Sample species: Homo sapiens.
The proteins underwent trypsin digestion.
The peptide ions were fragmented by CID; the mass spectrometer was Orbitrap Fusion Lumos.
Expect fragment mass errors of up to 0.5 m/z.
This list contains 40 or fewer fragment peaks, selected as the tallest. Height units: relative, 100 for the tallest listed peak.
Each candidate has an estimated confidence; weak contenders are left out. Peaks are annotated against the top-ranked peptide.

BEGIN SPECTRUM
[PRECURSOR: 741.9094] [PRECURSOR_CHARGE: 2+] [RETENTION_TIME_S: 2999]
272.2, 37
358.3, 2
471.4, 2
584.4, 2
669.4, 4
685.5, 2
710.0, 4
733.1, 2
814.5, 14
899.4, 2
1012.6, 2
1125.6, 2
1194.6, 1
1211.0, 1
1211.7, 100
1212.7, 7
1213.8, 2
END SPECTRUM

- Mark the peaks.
  272.2 [y2] | 358.3 [b1] | 471.4 [b2] | 584.4 [b3] | 669.4 [y6] | 685.5 [b4] | 814.5 [b5] | 899.4 [y8] | 1012.6 [y9] | 1125.6 [y10] | 1194.6 [b9-NH3] | 1211.7 [b9] | 1212.7 [b9 isotope]

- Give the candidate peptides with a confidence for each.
  (tmt)-QILTEPNADPR [99%]

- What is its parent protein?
  Importin-7 (IPO7, O95373), residues 417 to 427.